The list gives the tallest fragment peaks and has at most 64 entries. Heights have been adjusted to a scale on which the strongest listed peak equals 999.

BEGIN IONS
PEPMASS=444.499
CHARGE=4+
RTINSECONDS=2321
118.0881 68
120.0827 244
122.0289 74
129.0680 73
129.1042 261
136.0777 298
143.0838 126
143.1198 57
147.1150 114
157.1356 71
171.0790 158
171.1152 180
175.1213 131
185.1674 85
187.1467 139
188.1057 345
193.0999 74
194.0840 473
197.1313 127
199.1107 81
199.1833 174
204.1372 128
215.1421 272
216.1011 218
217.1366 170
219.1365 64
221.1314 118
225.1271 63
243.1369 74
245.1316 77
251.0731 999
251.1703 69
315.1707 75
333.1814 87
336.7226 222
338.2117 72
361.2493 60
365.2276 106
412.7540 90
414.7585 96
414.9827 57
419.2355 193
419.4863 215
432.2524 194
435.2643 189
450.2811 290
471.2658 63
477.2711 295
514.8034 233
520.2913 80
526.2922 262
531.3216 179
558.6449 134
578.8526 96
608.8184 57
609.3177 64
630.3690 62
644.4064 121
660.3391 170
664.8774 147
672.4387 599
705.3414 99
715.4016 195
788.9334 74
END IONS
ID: TPFTGDKEAVVEAVRR (very high, 99%)
Chemical formula: C77H127N23O25
Share of listed intensity explained: 29%
Bond coverage: 11 of 15
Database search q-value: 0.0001
Taxon: Brochothrix thermosphacta
Precursor neutral mass: 1773.967 Da
Explained peaks: 120.08: imm F | 171.12: a2 | 175.12: y1 | 199.11: b2 | 251.17: y4++ | 365.23: y6++ | 414.76: y7++ | 419.24: y15++++ | 419.49: y15++++ isotope | 450.28: y8++ | 477.27: y13+++ | 514.80: y9++ | 526.29: y14+++ | 558.64: y15+++ | 578.85: y10++ | 664.88: y12++ | 715.40: y13++ | 788.93: y14++

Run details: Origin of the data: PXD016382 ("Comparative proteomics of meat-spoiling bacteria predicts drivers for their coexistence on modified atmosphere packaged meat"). Recorded for this sample: material: bacterial cells; medium: meat simulation medium; time: exponential growth phase. Digest: trypsin. Peptides were fragmented with HCD and the spectra were recorded on Q Exactive HF-X.